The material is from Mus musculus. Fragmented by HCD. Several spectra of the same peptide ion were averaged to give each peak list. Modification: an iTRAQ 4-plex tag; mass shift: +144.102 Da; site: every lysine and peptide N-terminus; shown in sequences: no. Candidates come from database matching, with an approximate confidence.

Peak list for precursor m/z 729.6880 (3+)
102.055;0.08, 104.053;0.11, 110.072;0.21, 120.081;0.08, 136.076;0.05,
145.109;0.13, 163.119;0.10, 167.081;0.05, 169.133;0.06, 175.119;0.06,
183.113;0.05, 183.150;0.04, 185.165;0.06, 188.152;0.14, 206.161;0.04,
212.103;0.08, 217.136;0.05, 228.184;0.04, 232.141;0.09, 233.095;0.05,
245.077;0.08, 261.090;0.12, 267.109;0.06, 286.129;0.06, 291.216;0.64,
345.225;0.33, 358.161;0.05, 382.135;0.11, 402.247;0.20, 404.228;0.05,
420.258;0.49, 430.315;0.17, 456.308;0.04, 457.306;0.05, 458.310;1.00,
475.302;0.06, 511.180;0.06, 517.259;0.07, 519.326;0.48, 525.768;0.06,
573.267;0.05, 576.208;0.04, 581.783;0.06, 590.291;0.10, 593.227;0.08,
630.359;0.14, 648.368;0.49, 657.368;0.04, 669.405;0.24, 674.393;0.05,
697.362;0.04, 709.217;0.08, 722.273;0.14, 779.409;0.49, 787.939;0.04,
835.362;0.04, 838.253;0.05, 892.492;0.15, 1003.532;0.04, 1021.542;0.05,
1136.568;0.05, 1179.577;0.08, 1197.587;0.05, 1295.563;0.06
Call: SLLPNS(ph)SQDELMEVEK - low; alternatively SLLPNSS(ph)QDELMEVEK - very low
Too few site-determining ions to place the modification firmly.
Protein: Serine/arginine repetitive matrix protein 2 (Srrm2, Q8BTI8)
Residues: 1188-1203
Fragment ions (first sequence):
102.055: E immonium
104.053: M immonium
145.109: cleaved tag
212.103: PN internal
232.141: b(1)
233.095: ME-CO internal
245.077: DE internal
261.090: ME internal
291.216: y(1)
345.225: b(2)
358.161: DEL internal
402.247: y(2)-H2O
420.258: y(2)
430.315: a(3)
458.310: b(3)
519.326: y(3)
630.359: y(4)-H2O
648.368: y(4)
669.405: b(5)
709.217: PNS(ph)SQD internal
779.409: y(5)
892.492: y(6)
1003.532: y(7)-H2O
1021.542: y(7)
1136.568: y(8)
1197.587: b(10)-H3PO4
1295.563: b(10)